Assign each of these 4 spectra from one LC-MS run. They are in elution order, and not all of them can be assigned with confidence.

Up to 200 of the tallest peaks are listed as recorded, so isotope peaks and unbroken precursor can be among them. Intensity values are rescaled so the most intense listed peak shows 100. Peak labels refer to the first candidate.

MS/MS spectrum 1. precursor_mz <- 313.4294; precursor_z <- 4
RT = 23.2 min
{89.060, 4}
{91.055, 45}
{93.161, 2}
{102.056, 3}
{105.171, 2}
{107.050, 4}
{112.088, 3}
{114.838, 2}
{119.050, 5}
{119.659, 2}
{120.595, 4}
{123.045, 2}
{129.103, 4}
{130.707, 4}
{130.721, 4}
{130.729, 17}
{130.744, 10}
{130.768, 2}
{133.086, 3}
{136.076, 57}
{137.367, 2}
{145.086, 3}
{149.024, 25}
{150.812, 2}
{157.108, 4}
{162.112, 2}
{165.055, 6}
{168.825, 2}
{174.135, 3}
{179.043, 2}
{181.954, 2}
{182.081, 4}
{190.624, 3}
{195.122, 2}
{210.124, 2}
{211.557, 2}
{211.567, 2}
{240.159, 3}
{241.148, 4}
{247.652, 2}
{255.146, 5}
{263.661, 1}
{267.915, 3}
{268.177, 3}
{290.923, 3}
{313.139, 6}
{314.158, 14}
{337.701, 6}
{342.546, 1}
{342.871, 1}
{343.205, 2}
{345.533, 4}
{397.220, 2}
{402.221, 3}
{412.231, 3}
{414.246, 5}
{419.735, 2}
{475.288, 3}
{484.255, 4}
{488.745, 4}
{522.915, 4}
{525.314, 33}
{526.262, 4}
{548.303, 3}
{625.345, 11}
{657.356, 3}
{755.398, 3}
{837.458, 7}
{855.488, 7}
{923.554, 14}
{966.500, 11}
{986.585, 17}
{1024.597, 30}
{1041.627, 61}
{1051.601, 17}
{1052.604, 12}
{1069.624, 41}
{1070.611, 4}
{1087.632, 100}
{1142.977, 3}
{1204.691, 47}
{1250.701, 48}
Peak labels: [(182.081, "y1"), (837.458, "y6"), (966.500, "y7"), (414.246, "b3"), (855.488, "b6"), (1069.624, "b8"), (268.177, "b2-NH3"), (397.220, "b3-NH3"), (526.262, "b4-NH3"), (419.735, "b6-NH3++"), (1041.627, "a8"), (1250.701, "precursor"), (102.056, "Imm-E"), (112.088, "Imm-R-NH3"), (136.076, "Imm-Y")]
What it could be:
1) RKEERRITY (prob. 90%)
Chemical formula: C53H91N19O16
Intensity explained: 32%
Backbone bonds with an ion: 4 of 8
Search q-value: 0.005
Measured neutral mass: 1249.688 Da
Order not fixed by the main ion series: R1-K2, E4-R6, I7-T8

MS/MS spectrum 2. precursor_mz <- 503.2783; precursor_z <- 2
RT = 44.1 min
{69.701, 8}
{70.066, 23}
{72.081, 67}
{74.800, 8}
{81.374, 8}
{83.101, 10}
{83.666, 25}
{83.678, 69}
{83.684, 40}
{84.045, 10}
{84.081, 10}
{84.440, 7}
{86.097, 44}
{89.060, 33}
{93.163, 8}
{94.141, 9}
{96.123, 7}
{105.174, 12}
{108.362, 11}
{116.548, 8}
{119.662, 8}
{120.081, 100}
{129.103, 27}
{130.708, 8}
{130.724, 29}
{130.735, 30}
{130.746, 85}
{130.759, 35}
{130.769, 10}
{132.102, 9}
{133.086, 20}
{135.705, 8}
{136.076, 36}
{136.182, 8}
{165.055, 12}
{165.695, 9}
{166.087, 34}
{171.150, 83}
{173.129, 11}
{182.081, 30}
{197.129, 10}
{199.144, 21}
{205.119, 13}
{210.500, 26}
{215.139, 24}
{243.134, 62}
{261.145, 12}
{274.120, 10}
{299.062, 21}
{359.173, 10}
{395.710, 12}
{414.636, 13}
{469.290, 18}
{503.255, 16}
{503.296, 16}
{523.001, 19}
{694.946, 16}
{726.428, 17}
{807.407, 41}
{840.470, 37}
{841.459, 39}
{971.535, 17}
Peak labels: [(166.087, "y1"), (807.407, "y7"), (199.144, "b2"), (469.290, "b4"), (726.428, "b7"), (840.470, "b8"), (171.150, "a2"), (72.081, "Imm-V"), (120.081, "Imm-F")]
What it could be:
1) VVNRVTGNF (prob. 65%)
Measured neutral mass: 1004.542 Da

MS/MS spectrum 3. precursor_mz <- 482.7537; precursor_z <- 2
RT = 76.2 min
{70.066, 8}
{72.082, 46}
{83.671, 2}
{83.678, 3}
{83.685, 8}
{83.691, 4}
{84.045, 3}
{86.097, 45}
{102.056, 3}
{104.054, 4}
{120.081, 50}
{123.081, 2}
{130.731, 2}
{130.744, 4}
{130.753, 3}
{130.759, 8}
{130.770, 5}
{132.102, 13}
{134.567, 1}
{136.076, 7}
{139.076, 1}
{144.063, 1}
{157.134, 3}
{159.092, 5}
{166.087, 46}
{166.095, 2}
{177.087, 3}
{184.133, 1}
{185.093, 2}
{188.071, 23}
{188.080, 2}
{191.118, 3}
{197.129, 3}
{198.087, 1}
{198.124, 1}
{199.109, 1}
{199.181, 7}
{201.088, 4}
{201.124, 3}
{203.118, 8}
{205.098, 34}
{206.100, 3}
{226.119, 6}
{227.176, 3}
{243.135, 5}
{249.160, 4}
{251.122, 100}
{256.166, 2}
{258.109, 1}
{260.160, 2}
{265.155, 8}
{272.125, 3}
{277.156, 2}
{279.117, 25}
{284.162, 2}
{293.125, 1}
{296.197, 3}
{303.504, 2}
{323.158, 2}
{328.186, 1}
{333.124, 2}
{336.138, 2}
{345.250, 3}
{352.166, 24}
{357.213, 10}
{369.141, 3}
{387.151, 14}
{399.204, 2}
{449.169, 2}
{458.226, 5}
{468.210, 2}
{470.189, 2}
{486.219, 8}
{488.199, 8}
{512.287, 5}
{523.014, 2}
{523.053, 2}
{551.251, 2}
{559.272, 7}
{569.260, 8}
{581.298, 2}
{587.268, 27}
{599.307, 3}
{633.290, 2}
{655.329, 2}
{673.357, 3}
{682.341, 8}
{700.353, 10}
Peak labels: [(166.087, "y1"), (265.155, "y2"), (199.109, "b2"), (488.199, "b5"), (587.268, "b6"), (700.353, "b7"), (470.189, "b5-H2O"), (569.260, "b6-H2O"), (682.341, "b7-H2O"), (559.272, "a6"), (272.125, "internal-PSS"), (328.186, "internal-DVL"), (387.151, "internal-PSSD"), (486.219, "internal-PSSDV"), (599.307, "internal-PSSDVL"), (70.066, "Imm-P"), (72.082, "Imm-V"), (86.097, "Imm-L/I"), (120.081, "Imm-F")]
What it could be:
1) TPSSDVLVF (prob. 85%)
Chemical formula: C44H69N9O15
Intensity explained: 42%
Backbone bonds with an ion: 5 of 8
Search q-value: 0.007
Measured neutral mass: 963.493 Da
Order not fixed by the main ion series: T1-P2, S3-D5

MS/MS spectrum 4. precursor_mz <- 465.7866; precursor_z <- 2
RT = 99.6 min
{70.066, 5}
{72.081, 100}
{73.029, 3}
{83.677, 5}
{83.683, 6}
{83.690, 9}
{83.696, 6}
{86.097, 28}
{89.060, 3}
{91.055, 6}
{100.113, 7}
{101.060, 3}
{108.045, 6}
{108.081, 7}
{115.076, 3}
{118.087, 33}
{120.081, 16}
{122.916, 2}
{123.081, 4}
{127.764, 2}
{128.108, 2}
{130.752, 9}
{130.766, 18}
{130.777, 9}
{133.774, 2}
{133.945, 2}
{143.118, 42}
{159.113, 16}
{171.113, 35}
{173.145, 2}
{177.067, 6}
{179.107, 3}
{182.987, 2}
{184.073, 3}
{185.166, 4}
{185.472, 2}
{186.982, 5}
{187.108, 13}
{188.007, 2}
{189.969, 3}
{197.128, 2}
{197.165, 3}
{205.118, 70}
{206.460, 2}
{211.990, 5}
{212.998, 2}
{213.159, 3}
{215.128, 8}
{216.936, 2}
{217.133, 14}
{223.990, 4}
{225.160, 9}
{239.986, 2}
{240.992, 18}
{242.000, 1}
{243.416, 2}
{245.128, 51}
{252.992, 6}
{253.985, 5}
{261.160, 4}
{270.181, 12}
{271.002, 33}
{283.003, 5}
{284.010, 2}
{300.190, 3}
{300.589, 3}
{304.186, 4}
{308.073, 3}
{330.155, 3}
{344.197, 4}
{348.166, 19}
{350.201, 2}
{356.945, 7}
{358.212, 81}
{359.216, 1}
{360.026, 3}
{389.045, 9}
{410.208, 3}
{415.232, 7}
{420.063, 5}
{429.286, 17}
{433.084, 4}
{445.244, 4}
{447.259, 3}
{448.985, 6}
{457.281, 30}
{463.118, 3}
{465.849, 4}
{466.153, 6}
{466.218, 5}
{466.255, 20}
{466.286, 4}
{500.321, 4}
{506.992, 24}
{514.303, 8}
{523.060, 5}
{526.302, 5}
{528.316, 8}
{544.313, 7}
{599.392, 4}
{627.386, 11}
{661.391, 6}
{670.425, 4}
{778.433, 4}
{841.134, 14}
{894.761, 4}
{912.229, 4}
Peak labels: [(118.087, "y1"), (205.118, "y2"), (304.186, "y3"), (661.391, "y6"), (171.113, "b2"), (270.181, "b3"), (514.303, "b5"), (627.386, "b6"), (187.108, "y2-H2O"), (143.118, "a2"), (599.392, "a6"), (300.190, "internal-LVS"), (344.197, "internal-VPF"), (358.212, "internal-PFL"), (447.259, "internal-FLVS"), (457.281, "internal-LVPF"), (544.313, "internal-PFLVS"), (70.066, "Imm-P"), (72.081, "Imm-V"), (86.097, "Imm-L/I"), (120.081, "Imm-F"), (359.216, "internal-PFL 13C")]
What it could be:
1) GLVPFLVSV (prob. 90%)
Chemical formula: C46H75N9O11
Intensity explained: 48%
Backbone bonds with an ion: 6 of 8
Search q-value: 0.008
Measured neutral mass: 929.559 Da
Order not fixed by the main ion series: G1-L2, P4-F5

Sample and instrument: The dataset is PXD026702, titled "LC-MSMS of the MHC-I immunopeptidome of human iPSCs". Species: Homo sapiens. The study profiles MHC class I-presented peptides of human induced pluripotent stem cells to find pluripotency-associated peptides that could serve as shared tumor-specific antigens. Three iPSC lines were analysed either untreated or after interferon gamma treatment to raise MHC-I levels, each in two technical injections. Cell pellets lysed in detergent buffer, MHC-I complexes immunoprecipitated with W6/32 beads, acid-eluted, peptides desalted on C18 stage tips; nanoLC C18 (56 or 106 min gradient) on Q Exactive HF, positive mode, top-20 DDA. The workflow contained no protease digestion step. The data come from Q Exactive HF.